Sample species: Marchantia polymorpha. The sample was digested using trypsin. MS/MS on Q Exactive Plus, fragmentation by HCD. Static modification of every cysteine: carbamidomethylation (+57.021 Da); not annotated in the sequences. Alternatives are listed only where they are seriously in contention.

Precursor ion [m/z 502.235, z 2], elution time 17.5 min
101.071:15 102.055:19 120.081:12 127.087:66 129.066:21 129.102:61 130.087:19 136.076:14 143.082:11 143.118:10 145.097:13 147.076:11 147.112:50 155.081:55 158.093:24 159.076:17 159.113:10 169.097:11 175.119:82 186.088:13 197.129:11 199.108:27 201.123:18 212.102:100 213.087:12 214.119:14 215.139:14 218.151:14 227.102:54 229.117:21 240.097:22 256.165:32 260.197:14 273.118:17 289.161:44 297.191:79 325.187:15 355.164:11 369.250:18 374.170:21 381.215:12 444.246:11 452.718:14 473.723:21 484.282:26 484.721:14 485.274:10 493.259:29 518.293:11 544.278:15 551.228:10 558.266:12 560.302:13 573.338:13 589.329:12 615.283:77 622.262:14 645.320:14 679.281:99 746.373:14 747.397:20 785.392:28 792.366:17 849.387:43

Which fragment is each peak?
ion	m/z
y1	175.119
y2	289.161
y4	551.228
y5	622.262
y6	679.281
y7	792.366
y8	849.387
y9^2	473.723
b2	155.081
b3	212.102
b4	325.187
y1-NH3	158.093
y5-CH4SO	558.266
y6-CH4SO	615.283
y8-CH4SO	785.392
a2	127.087
a4	297.191

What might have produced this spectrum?
GPGLGAM[+15.9949]DNR, secure

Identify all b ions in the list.
b2, b3 and b4.